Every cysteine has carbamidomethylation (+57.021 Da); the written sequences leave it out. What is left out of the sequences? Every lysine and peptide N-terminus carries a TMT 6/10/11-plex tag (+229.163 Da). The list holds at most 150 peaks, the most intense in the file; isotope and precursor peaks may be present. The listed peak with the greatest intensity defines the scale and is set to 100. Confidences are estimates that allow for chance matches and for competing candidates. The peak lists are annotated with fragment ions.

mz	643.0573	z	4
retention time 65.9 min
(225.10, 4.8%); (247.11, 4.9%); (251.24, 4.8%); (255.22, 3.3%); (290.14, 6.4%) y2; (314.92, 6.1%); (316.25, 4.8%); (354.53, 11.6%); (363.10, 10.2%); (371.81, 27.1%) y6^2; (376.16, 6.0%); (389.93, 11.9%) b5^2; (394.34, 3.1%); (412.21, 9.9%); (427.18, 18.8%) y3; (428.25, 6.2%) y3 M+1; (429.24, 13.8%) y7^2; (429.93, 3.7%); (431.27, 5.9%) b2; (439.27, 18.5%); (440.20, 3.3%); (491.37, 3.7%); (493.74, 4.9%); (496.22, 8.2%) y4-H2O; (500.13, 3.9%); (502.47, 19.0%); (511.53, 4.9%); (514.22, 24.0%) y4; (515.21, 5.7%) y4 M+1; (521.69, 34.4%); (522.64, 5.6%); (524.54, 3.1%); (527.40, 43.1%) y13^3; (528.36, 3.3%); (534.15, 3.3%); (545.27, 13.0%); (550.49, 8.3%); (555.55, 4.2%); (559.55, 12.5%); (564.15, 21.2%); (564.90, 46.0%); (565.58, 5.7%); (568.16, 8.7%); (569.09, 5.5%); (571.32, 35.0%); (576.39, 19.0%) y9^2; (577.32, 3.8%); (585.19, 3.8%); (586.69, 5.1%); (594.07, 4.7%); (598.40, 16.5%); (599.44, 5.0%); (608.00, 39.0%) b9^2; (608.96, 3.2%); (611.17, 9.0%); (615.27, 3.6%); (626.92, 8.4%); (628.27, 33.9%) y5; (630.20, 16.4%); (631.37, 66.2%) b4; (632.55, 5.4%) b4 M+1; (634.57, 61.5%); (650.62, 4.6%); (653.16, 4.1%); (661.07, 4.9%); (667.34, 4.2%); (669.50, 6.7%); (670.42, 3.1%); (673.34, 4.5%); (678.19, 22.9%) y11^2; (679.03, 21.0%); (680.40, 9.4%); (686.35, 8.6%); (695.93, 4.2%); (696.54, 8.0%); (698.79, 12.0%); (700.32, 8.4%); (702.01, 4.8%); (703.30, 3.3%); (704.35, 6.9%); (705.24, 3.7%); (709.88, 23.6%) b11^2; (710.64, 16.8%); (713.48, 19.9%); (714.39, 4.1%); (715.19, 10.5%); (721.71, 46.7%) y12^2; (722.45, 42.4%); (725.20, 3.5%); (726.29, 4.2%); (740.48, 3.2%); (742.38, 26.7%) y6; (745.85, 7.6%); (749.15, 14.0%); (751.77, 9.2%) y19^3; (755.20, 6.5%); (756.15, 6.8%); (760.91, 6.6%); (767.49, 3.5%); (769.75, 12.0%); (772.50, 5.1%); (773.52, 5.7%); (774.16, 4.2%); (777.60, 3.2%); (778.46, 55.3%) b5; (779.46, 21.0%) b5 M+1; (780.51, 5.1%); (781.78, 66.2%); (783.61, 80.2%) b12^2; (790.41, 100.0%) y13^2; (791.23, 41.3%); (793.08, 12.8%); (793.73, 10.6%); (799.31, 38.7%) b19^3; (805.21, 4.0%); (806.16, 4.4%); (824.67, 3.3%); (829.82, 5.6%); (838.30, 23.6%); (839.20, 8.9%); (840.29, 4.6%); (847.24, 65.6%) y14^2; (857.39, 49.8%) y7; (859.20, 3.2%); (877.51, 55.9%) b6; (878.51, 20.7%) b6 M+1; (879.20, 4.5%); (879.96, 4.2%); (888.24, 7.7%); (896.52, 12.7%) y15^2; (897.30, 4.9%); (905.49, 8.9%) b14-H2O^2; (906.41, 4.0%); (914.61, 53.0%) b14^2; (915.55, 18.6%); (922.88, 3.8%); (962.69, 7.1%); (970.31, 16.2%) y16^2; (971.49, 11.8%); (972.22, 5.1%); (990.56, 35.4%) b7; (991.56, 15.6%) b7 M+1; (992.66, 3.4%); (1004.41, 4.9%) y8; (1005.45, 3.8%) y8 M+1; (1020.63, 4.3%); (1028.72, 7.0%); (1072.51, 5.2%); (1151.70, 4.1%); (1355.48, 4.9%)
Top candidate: SNAEFVIHSGFFFDNNSHDR
Assignment confidence: 0.99
Modified residues: only the fixed ones
Calculated monoisotopic mass: 2568.1985 Da
Error: +0.6 ppm
Share of listed intensity explained: 51%
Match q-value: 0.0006
Precursor neutral mass: 2568.200 Da
Order not fixed by the main ion series: A3-E4, G10-F11

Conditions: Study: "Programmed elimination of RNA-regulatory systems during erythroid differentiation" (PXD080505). The study covers Homo sapiens and Mus musculus. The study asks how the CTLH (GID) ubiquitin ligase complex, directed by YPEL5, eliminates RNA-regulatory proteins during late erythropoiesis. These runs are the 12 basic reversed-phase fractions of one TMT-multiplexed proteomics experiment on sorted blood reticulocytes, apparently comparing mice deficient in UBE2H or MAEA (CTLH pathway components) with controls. Sample details: material: sorted blood reticulocytes; method: TMT multiplexed, SPS-MS3 with FAIMS; fraction: BPRP fraction 08. The enzyme used for digestion was trypsin. The fragmentation method was CID. Expect fragment mass errors of up to 0.5 m/z.